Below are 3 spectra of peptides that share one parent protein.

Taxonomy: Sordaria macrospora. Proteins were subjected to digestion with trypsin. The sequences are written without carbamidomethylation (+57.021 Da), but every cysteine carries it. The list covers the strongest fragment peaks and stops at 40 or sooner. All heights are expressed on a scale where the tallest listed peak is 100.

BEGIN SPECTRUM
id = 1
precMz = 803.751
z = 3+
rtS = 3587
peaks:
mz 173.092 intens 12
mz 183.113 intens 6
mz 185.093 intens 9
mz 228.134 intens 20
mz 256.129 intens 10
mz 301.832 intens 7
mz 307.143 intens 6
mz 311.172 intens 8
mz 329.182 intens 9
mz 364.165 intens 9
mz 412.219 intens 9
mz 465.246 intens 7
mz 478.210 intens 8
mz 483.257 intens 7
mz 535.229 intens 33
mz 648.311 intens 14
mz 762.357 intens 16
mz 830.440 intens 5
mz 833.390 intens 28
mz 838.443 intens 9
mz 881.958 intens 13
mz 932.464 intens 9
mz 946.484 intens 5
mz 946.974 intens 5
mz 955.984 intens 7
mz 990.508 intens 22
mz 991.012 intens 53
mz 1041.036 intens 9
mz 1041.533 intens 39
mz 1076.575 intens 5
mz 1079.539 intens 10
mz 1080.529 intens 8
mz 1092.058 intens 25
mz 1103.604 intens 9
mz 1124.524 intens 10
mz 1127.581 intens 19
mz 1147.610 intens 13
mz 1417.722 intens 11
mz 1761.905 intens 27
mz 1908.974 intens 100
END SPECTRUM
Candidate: GVATTAFSTRPQIFVANIGNGCK
Assignment confidence: very strong, 99%
Alternative assignments: none
Peaks accounted for:
1908.97 y17
535.23 y5
833.39 y8
1761.91 b17
990.51 y18²⁺
228.13 b3
762.36 y7
648.31 y6
173.09 internal AT
1417.72 y13
1079.54 y10
364.17 y3
1041.04 y19²⁺
932.46 y9
412.22 b5-H2O
329.18 b4
311.17 b4-H2O
478.21 y4
483.26 b6-H2O
307.14 y2
946.48 y17-NH3²⁺

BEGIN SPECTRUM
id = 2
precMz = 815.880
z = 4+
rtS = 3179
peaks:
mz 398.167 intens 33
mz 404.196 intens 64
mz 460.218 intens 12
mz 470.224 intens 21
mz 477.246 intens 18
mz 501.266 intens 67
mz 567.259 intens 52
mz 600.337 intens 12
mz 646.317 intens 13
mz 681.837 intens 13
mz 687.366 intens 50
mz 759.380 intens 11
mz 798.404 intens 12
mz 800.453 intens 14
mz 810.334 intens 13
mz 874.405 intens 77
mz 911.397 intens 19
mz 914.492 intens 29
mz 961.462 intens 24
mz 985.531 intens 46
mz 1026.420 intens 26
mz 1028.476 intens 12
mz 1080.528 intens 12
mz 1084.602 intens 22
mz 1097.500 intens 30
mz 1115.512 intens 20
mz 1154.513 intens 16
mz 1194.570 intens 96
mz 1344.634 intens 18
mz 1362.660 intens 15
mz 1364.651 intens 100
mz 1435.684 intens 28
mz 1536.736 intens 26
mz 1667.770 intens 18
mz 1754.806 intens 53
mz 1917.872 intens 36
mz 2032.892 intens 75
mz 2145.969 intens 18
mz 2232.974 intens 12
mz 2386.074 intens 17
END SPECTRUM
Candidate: SKFNPNADPGSIDYSMTAPLKDTGADYPCK
Assignment confidence: very strong, 99%
Alternative assignments: none
Peaks accounted for:
1364.65 y12
874.41 b8
2032.89 y18
404.20 y3
1754.81 y16
567.26 y4
1917.87 y17
398.17 internal PNAD
1097.50 b11-H2O
1435.68 y13
1536.74 y14
1026.42 y9
470.22 internal PGSID
1115.51 b11
911.40 y8
2145.97 y19
477.25 b4
1667.77 y15
1154.51 y10
810.33 y7
460.22 b4-NH3
1028.48 b10
759.38 b7

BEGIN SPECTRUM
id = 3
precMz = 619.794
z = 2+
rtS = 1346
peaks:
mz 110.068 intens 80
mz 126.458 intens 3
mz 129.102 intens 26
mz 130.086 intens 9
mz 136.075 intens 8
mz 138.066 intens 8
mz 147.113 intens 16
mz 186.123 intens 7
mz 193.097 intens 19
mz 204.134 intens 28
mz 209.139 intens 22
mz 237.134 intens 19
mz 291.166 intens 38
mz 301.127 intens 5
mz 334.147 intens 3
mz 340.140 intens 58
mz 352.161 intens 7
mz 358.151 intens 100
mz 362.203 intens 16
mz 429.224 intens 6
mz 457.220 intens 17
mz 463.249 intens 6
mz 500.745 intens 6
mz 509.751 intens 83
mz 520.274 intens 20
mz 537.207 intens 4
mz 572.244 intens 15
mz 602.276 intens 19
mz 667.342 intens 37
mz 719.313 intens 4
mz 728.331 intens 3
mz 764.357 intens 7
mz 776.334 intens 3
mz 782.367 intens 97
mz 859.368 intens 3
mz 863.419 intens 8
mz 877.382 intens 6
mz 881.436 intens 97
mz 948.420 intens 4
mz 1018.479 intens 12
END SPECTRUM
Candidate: GYHVDFGTASGK
Assignment confidence: very strong, 99%
Alternative assignments: none
Peaks accounted for:
358.15 b3
881.44 y9
782.37 y8
509.75 y10²⁺
340.14 b3-H2O
291.17 y3
667.34 y7
204.13 y2
129.10 y1-H2O
209.14 internal HV-CO
520.27 y6
193.10 a2
237.13 internal HV
457.22 b4
147.11 y1
362.20 y4
572.24 b5
130.09 y1-NH3
863.42 y9-H2O
136.08 immonium Y
352.16 internal HVD
764.36 y8-H2O
186.12 y2-H2O
429.22 a4
500.75 y10-H2O²⁺
463.25 y5
877.38 b8
301.13 internal YH
948.42 b9
719.31 b6
776.33 b7
859.37 b8-H2O

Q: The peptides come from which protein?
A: Spore coat protein SP96 (SMACR_04148, A0A8S8ZQ70).

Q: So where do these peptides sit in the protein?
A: SKFNPNADPGSIDYSMTAPLKDTGADYPCK (35-64), GYHVDFGTASGK (65-76), GVATTAFSTRPQIFVANIGNGCK (174-196).

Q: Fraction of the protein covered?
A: Of 442 residues, they cover 65 (15%).